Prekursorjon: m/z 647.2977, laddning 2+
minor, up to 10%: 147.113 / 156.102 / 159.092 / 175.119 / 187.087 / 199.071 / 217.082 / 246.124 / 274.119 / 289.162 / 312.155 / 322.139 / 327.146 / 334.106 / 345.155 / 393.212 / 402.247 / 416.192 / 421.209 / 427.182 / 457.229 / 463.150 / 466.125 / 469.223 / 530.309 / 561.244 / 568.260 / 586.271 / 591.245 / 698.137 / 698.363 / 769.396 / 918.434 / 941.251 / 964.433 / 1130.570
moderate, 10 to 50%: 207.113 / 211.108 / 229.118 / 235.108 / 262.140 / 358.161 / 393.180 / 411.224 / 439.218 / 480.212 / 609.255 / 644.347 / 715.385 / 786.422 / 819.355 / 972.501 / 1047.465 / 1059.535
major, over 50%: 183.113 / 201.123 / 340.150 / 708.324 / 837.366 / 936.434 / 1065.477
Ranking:
  EVEVEVESMDK, probability 0.99
Chemical formula: C53H88N12O23S
Precursor mass error: +0.2 ppm
Intensity explained: 70%
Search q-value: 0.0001
Protein's organism: Mus musculus
Residues the ladder does not order: E1-V2
What each peak is: y7 837.366, a2 201.123, y9 1065.477, y8 936.434, y6 708.324, b3-18 340.150, b2 229.118, y4 480.212, b2-18 211.108, y5 609.255, b3 358.161, y7-18 819.355, b4-18 439.218, y2 262.140, y9-18 1047.465, y3 393.180, y5-18 591.245, y1 147.113, b5-18 568.260, int SMD 334.106, b4 457.229, b5 586.271, int ES 217.082, int ES-18 199.071, int ESMD 463.150

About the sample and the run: Material from Mus musculus was analysed. Recorded for this sample: material: RNA pull-down eluate from differentiated neuronal cell lysate; extract: desthiobiotinylated RNA affinity purification. Proteolysis was carried out with trypsin. Acquired on Q Exactive HF. Where isotope peaks gave a fragment's charge, it was converted to its singly charged m/z.